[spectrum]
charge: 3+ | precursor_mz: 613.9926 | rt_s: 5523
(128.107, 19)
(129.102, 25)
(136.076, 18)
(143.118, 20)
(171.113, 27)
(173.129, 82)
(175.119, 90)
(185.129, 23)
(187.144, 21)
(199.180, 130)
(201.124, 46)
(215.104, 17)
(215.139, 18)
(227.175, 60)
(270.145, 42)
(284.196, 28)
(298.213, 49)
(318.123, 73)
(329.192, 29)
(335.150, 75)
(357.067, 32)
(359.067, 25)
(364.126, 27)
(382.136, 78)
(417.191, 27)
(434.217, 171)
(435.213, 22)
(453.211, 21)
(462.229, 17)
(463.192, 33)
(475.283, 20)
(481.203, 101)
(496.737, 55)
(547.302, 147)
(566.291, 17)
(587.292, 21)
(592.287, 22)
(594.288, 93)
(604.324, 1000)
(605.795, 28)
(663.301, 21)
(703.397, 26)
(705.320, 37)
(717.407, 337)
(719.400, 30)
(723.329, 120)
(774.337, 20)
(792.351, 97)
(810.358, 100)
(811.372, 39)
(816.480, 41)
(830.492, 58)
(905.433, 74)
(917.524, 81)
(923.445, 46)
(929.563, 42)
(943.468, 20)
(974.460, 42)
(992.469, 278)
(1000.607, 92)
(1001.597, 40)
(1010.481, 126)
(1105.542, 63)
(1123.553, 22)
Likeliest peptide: EDHVLESLSLLGLVC[Carbamidomethyl]R
ID confidence: high
Mods: carbamidomethylation on C15; Elemental formula: C79H134N22O26S; Calculated mass: 1838.9560 Da; Error: -0.0 ppm; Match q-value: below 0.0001; Neutral mass: 1838.956 Da; Order not shown by the fragments: E1-H3
Assignments:
* 175.12 = y1
* 335.15 = y2
* 434.22 = y3
* 547.30 = y4
* 604.32 = y5
* 717.41 = y6
* 830.49 = y7
* 917.52 = y8
* 382.14 = b3
* 481.20 = b4
* 594.29 = b5
* 723.33 = b6
* 810.36 = b7
* 923.45 = b8
* 462.23 = b8^2+
* 1010.48 = b9
* 1123.55 = b10
* 318.12 = y2-NH3
* 417.19 = y3-NH3
* 587.29 = y5-NH3
* 364.13 = b3-H2O
* 463.19 = b4-H2O
* 705.32 = b6-H2O
* 792.35 = b7-H2O
* 905.43 = b8-H2O
* 992.47 = b9-H2O
* 496.74 = b9-H2O^2+
* 453.21 = a4
* 566.29 = a5
* 143.12 = internal LG-CO
* 171.11 = internal LG
* 173.13 = internal SL-CO
* 201.12 = internal SL
* 284.20 = internal LLG
Further peaks fit a co-eluting peptide: LIALLEVLSQK [z=2] - b2 227.18, b3 298.21, y6 703.40, y7 816.48, y8 929.56, y9 1000.61

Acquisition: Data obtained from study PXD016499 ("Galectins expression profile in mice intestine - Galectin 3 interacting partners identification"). The sample material stems from Mus musculus. Proteins were proteolysed with trypsin. Precursor fragmentation: HCD.